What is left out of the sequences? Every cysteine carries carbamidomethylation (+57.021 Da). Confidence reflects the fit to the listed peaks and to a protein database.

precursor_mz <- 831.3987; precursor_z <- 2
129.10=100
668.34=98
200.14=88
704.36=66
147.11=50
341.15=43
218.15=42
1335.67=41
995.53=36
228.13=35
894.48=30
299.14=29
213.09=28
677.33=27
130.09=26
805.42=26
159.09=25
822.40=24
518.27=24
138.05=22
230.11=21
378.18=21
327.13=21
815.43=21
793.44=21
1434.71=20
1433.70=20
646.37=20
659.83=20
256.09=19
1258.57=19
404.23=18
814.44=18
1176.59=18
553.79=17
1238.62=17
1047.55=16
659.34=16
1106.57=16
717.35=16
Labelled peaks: 147.11 is y1+, 218.15 is y2+, 404.23 is y3+, 518.27 is y4+, 646.37 is y5+, 793.44 is y6+, 894.48 is y7+, 995.53 is y8+, 1238.62 is y10+, 1335.67 is y11+, 668.34 is y11++, 256.09 is b3+, 327.13 is b4+, 1258.57 is b12+, 129.10 is y1-H2O+, 130.09 is y1-NH3+, 200.14 is y2-H2O+, 1106.57 is y9-NH3+, 553.79 is y9-NH3++, 659.34 is y11-H2O++, 659.83 is y11-NH3++, 299.14 is a4+, 822.40 is prec-H2O++, 213.09 is PD internal, 230.11 is QT internal, 341.15 is PDQ internal, 159.09 is immonium W
Peptide candidates:
#1 (pyro)-QGSAPDQTTFKNWAK (very strong)
PTMs: cyclisation to pyroglutamate on the N-terminus; Formula: C74H108N20O24; Intensity explained: 74%; Backbone bonds with an ion: 11 of 14; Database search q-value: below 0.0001; From protein: Complement component 6, duplicate 2 (LOC127370008, A0A8C4NZE6); Protein's organism: Dicentrarchus labrax

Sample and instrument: The specimen is from Dicentrarchus labrax. Serum proteins run briefly into SDS-PAGE, excised as a single band, trypsin digested; peptides separated by reverse-phase nanoLC (Vanquish Neo) and analysed label-free on an Orbitrap Exploris 480. The sample: material: blood serum. Digestion of the proteins employed trypsin. Instrument = Orbitrap Exploris 480.